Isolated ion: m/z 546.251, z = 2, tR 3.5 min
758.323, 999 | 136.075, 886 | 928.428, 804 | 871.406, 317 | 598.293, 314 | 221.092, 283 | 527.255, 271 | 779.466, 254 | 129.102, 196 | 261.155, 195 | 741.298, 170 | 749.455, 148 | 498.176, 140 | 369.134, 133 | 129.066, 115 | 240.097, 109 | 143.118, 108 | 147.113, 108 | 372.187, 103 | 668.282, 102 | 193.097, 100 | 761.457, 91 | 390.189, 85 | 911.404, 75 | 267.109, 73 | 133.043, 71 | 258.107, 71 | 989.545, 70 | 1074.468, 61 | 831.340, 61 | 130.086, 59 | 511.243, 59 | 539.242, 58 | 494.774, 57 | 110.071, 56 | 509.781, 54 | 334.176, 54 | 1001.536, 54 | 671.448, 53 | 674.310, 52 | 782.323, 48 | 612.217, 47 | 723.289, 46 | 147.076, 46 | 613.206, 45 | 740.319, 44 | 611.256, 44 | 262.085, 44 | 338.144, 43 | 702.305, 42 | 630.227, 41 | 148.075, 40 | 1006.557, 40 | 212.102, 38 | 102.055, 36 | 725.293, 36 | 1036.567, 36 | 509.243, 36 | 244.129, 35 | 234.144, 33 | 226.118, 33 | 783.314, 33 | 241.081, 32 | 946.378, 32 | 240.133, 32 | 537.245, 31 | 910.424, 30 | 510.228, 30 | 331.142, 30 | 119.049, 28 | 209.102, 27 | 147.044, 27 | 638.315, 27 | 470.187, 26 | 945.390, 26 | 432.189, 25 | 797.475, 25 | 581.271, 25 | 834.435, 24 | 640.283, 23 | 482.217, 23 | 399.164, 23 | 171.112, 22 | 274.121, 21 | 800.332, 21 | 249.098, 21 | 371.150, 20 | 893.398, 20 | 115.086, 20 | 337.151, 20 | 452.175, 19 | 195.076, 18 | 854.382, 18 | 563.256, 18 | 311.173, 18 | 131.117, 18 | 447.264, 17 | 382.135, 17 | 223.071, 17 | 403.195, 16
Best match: YGIC(+57.02)AHENK (confidence 0.99)
Bond coverage: 8 of 8
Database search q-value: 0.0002
Precursor neutral mass: 1090.487 Da
Order not shown by the fragments: none
Peaks accounted for:
m/z 147.11: y1
m/z 261.16: y2
m/z 527.26: y4
m/z 598.29: y5
m/z 758.32: y6
m/z 871.41: y7
m/z 928.43: y8
m/z 221.09: b2
m/z 334.18: b3
m/z 702.31: b6
m/z 831.34: b7
m/z 945.39: b8
m/z 129.10: y1-18
m/z 130.09: y1-17
m/z 244.13: y2-17
m/z 372.19: y3-18
m/z 509.24: y4-18
m/z 510.23: y4-17
m/z 581.27: y5-17
m/z 740.32: y6-18
m/z 741.30: y6-17
m/z 371.15: y6-17(2+)
m/z 854.38: y7-17
m/z 910.42: y8-18
m/z 911.40: y8-17
m/z 193.10: a2
m/z 674.31: a6
m/z 537.25: precursor-18(2+)
m/z 143.12: int(GI-28)
m/z 171.11: int(GI)
m/z 209.10: int(AH)
m/z 249.10: int(HE-18)
m/z 267.11: int(HE)
m/z 274.12: int(IC(+57.02))
m/z 331.14: int(GIC(+57.02))
m/z 338.14: int(AHE)
m/z 369.13: int(C(+57.02)AH)
m/z 482.22: int(IC(+57.02)AH)
m/z 498.18: int(C(+57.02)AHE)
m/z 102.06: imm. E
m/z 110.07: imm. H
m/z 133.04: imm. C(cam)
m/z 136.08: imm. Y

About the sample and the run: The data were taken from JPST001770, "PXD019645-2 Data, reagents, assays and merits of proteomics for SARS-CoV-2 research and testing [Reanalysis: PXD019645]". The protein sample was treated with trypsin for digestion. Spectrometer: Orbitrap Fusion Lumos.